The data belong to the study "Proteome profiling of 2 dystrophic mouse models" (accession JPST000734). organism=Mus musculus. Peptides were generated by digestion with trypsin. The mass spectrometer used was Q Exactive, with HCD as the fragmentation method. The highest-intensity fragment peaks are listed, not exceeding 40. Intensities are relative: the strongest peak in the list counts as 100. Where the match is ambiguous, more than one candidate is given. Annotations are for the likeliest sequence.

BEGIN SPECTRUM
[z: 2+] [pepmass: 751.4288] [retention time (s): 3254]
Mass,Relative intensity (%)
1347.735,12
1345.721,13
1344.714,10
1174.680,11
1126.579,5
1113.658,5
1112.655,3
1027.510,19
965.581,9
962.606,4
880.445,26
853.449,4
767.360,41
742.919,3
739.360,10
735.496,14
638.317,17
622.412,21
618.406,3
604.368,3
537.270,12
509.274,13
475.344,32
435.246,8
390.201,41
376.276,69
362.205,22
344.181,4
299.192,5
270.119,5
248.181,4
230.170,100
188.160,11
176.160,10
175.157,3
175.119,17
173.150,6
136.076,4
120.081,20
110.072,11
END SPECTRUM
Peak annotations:
ion	m/z
y1 +K[+229.1629]	376.28
y2 +V	475.34
y3 +F	622.41
y4 +L	735.50
y6 +TE	965.58
y7 +F	1112.66
b1 +[+229.1629]-C[+57.0215]	390.20
b2 +F	537.27
b3 +T	638.32
b4 +E	767.36
b5 +L	880.45
b6 +F	1027.51
b7 +V	1126.58
a1	362.21
a2	509.27
a4	739.36
parent-NH3^2	742.92
int. TEL	344.18
immonium F	120.08
intact tag	230.17
Matches:
1. [+229.1629]-C[+57.0215]FTELFVK[+229.1629]	very strong
PTMs: a TMT 6/10/11-plex tag on the N-terminus, carbamidomethylation on C1 and a TMT 6/10/11-plex tag on K8; Error: +1.0 ppm; Intensity explained: 76%; Bonds covered: 7 of 7; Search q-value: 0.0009; Observed mass: 1500.843 Da; Order not shown by the fragments: none